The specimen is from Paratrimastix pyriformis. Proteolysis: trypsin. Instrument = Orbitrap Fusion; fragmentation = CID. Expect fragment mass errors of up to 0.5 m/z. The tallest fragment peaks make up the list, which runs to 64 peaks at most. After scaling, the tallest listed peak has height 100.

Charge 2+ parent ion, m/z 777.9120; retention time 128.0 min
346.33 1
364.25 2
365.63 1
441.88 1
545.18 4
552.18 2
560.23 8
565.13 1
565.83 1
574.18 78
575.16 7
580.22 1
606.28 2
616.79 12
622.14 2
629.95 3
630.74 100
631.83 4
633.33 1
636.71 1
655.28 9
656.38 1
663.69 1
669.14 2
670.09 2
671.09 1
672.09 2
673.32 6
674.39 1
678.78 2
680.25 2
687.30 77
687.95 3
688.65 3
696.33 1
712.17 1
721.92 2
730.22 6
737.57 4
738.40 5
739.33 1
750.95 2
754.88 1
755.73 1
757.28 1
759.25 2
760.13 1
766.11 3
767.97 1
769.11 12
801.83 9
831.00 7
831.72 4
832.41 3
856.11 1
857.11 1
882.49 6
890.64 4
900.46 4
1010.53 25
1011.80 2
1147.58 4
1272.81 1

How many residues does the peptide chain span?
Residues: 10.

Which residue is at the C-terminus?
Tyrosine (Y)

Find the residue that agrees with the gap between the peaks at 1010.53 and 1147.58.
Gap: 137.05 | Match: histidine (H) | Residue mass: 137.06

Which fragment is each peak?
- 545.18: y4
- 673.32: y5
- 900.46: y7
- 655.28: b3
- 1010.53: b6
- 1147.58: b7
- 574.18: b7²⁺
- 630.74: b8²⁺
- 687.30: b9²⁺
- 769.11: precursor-H2O²⁺
- 674.39: y5 13C

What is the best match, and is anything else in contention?
- [TMT6plex]-YFDNIQHILY, probability 99%